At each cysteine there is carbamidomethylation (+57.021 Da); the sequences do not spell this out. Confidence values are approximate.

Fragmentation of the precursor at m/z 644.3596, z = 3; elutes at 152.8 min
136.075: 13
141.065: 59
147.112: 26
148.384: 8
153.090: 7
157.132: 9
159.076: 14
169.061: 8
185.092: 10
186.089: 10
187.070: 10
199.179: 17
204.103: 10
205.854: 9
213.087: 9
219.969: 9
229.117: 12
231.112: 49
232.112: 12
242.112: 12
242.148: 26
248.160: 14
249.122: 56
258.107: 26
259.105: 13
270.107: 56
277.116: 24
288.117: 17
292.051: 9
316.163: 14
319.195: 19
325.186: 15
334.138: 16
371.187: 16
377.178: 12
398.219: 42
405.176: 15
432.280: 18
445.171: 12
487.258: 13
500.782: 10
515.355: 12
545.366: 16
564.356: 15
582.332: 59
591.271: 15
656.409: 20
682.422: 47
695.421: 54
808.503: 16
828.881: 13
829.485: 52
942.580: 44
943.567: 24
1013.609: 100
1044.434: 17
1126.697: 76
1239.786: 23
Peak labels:
141.07 b2-H2O
147.11 y1
159.08 b2
169.06 int. EG-H2O
187.07 int. EG
242.15 int. GAI
248.16 y2
249.12 int. EF-CO
258.11 int. EGA
259.11 int. EF-H2O
270.11 b3-H2O
277.12 int. EF
288.12 b3
319.20 y3
334.14 int. FEG
398.22 int. LFH
405.18 int. FEGA
432.28 y4
545.37 y5
682.42 y6
829.49 y7
942.58 y8
1013.61 y9
1126.70 y10
1239.79 y11
Hits:
  GTEFEGAIIALFHLIATK, confident
PTMs: none
Molecular formula: C91H143N21O25
Explained intensity: 60%
Backbone bonds with an ion: 13 of 17
Species: Mytilus edulis
Precursor neutral mass: 1930.057 Da

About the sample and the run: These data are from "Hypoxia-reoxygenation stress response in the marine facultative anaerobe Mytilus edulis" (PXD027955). The sample was obtained from Mytilus edulis. The digesting enzyme was trypsin. Instrument for these spectra: Q Exactive.